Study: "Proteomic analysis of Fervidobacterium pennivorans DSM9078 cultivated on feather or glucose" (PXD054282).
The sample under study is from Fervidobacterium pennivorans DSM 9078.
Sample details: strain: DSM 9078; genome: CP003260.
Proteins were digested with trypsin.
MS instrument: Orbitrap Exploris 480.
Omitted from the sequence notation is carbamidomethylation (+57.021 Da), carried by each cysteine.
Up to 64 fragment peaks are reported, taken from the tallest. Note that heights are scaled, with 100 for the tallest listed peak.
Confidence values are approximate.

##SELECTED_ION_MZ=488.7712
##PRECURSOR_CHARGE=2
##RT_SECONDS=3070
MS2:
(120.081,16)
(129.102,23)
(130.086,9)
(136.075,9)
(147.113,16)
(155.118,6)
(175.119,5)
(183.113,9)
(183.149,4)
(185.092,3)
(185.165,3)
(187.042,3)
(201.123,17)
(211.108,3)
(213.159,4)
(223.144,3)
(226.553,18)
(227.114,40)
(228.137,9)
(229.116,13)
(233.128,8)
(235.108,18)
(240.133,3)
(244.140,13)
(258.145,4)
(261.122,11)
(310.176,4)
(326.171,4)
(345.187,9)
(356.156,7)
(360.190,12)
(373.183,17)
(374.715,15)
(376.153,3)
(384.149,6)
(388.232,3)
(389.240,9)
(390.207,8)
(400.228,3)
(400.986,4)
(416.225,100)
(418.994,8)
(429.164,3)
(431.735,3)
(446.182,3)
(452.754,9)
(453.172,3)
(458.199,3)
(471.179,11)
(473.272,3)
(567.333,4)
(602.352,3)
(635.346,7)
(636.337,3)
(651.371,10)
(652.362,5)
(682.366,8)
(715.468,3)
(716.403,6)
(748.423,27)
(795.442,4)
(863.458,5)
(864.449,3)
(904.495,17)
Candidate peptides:
1. IDPYVLEK [almost certain, 98%]
Monoisotopic mass: 975.5277 Da
Error: +0.2 ppm
Explained intensity: 29%
Protein match: 2-oxoacid:ferredoxin oxidoreductase, alpha subunit (Ferpe_0349, H9UAE7)
Position in protein: 215-222
Species: Fervidobacterium pennivorans
Termini: one end was not made by the enzyme
Order not shown by the fragments: Y4-V5, L6-E7
Ion assignments:
* 748.423 = y6
* 129.102 = y1-H2O
* 201.123 = a2
* 147.113 = y1
* 374.715 = y6++
* 229.116 = b2
* 360.190 = int PYV
* 651.371 = y5
* 136.075 = immonium Y
* 389.240 = y3
* 130.086 = y1-NH3
* 863.458 = y7
* 326.171 = b3
* 258.145 = y2-H2O
* 211.108 = b2-H2O
* 473.272 = int PYVL